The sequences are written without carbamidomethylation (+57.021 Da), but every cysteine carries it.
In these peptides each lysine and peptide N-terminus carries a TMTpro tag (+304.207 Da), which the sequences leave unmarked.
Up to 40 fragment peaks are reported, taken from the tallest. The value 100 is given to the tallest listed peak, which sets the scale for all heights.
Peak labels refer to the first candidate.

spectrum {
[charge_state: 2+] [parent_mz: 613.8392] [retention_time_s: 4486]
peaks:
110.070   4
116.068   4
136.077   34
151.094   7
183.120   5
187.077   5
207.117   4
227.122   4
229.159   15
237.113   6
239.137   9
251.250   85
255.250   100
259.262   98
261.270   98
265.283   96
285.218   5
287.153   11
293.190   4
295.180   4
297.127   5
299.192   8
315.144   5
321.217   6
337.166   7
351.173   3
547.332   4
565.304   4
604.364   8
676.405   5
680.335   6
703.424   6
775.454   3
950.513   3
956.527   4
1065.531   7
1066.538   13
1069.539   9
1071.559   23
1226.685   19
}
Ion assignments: 680.34 = y_6; 547.33 = b_2; 604.36 = b_3; 703.42 = b_4; 136.08 = immonium Y
Best hit: IEGVYARD
Conf.: 40%
Neutral mass: 1225.664 Da

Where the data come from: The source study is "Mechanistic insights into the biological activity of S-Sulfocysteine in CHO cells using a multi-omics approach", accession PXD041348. Derived from Cricetulus griseus. The study examines how S-sulfocysteine, a cysteine derivative used in feeds, is taken up and metabolized by antibody-producing CHO-K1 GS cells during a fed-batch process. Cells fed cysteine or S-sulfocysteine were sampled over culture days for metabolomics and TMT-based proteomics. These runs are high-pH fractions of one TMT-multiplexed day-10 proteome sample. Sample details: run type: fraction series; strain: CHO-K1 GS; material: cells; extract: tryptic peptides, high pH reversed-phase fraction; fraction: fraction 2. Protease used: trypsin. Data were collected on timsTOF Pro.